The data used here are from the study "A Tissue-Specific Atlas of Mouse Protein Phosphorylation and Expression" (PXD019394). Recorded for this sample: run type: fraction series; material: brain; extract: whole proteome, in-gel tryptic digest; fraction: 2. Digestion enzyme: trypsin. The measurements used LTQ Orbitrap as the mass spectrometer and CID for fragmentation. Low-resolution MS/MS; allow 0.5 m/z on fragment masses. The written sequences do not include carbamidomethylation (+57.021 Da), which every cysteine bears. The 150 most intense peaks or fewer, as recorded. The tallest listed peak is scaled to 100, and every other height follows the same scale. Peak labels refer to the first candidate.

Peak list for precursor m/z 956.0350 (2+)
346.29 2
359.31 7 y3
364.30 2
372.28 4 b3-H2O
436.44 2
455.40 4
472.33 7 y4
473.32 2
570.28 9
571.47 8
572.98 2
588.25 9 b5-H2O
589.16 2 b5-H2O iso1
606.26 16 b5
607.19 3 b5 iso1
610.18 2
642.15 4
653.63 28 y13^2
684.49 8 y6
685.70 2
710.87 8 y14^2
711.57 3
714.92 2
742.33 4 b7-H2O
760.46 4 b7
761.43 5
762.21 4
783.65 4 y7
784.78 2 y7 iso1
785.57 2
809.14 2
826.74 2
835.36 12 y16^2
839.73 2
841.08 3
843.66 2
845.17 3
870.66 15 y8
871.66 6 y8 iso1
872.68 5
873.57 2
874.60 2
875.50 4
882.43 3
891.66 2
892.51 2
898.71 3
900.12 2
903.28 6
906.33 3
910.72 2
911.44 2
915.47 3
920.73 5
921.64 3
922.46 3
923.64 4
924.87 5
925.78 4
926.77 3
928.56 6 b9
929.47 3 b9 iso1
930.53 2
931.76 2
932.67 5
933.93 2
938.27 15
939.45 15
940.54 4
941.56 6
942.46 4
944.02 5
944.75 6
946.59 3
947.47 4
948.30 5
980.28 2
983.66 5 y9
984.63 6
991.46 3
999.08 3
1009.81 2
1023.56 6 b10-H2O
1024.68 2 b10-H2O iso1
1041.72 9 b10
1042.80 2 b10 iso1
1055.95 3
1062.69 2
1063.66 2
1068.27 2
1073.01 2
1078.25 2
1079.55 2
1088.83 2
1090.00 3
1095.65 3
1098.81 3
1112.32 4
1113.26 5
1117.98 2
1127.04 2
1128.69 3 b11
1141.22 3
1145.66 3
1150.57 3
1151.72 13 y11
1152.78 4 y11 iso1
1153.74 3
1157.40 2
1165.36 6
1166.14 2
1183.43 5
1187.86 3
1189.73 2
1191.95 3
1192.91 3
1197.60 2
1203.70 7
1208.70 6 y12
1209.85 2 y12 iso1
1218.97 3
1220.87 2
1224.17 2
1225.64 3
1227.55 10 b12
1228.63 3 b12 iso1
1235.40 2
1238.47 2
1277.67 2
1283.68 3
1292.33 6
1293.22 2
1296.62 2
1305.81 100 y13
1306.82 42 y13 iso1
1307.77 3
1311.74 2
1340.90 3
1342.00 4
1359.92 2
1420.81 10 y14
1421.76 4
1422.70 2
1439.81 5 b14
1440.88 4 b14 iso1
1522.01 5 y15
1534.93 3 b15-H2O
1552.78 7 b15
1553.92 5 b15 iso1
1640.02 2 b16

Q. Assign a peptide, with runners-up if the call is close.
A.
#1 ELFTDPGPAISVLVLSPR: 99%

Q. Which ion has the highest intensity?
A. Ion y13 is the peak at m/z 1305.81: the last 13 residues (PGPAISVLVLSPR), charge 1+.

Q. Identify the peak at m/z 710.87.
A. m/z 710.87 corresponds to y14^2, i.e. the last 14 residues (DPGPAISVLVLSPR), charge 2+.

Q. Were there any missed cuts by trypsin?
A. None present.